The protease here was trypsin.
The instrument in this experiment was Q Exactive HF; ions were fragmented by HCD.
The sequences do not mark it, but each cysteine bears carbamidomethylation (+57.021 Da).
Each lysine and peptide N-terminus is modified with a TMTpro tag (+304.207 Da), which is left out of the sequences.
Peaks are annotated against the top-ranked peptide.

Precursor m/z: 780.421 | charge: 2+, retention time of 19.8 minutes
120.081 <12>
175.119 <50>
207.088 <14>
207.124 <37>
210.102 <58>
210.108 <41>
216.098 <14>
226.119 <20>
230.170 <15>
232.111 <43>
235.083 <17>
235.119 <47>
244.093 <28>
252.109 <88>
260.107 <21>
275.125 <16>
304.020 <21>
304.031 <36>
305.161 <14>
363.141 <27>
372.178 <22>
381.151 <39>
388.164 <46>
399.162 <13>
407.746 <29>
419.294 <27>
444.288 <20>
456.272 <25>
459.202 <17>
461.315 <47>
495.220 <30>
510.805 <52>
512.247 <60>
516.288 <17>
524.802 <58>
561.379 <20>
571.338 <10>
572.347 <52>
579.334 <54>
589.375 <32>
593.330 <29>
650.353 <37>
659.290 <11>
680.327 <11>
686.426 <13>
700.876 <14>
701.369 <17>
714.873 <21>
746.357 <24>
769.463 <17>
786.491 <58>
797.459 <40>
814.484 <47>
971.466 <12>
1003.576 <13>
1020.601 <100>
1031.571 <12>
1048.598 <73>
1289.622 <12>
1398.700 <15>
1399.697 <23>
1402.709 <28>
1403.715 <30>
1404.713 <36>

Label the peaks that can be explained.
512.247: y4, 746.357: y6, 971.466: y8, 461.315: b1, 589.375: b2, 686.426: b3, 814.484: b4, 456.272: b5^2, 1048.598: b6, 524.802: b6^2, 593.330: b7^2, 650.353: b8^2, 714.873: b9^2, 495.220: y4-NH3, 572.347: b2-NH3, 797.459: b4-NH3, 1031.571: b6-NH3, 516.288: b6-NH3^2, 561.379: a2, 786.491: a4, 1020.601: a6, 363.141: internal HNE-H2O, 372.178: internal PHH, 381.151: internal HNE

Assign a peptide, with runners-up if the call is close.
RQPQPHHNEL, very high, 99%

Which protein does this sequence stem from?
Liver carboxylesterase B-1 (Q63010), residues 552 to 561 (not unique: other genes encoding it, 4).

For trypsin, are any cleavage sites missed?
1 in total, after R1.

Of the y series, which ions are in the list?
y4, y6 and y8.